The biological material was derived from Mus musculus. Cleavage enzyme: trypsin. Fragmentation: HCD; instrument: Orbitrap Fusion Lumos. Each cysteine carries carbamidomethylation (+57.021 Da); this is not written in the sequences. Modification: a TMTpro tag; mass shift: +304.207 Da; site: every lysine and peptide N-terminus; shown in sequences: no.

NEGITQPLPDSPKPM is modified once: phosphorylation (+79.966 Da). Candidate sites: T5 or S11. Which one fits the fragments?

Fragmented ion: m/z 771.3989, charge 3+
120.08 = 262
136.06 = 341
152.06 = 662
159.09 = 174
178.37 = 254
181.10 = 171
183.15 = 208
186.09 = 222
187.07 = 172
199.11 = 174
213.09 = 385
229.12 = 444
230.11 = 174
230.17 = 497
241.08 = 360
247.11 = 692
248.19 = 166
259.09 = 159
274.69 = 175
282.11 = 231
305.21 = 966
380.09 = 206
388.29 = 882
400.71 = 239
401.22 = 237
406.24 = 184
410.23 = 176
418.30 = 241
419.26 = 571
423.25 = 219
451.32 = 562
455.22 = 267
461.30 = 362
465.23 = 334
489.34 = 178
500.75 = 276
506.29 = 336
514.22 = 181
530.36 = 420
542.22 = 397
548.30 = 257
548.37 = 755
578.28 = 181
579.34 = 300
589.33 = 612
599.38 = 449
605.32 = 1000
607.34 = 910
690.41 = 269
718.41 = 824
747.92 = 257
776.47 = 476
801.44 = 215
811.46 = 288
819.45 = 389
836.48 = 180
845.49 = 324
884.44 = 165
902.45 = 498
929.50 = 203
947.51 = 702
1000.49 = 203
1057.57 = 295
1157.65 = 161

The modification lies on S11, hence NEGITQPLPDS(ph)PKPM. y7++ at 578.28, b5 at 819.45 and b6 at 947.51 can be matched with the modification on S11, but not with it on T5.

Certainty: 99%
Marked peaks: y2 at 247.11; intact tag at 305.21; int PDS(ph) at 380.09; b1 at 419.26; y5-H3PO4++ at 423.25; b2 at 548.30; y7++ at 578.28; b3 at 605.32; a4 at 690.41; b4 at 718.41; y4 at 776.47; b5-H2O at 801.44; b5 at 819.45; y5-H3PO4 at 845.49; b6-H2O at 929.50; b6 at 947.51; y7-H3PO4 at 1057.57; b8 at 1157.65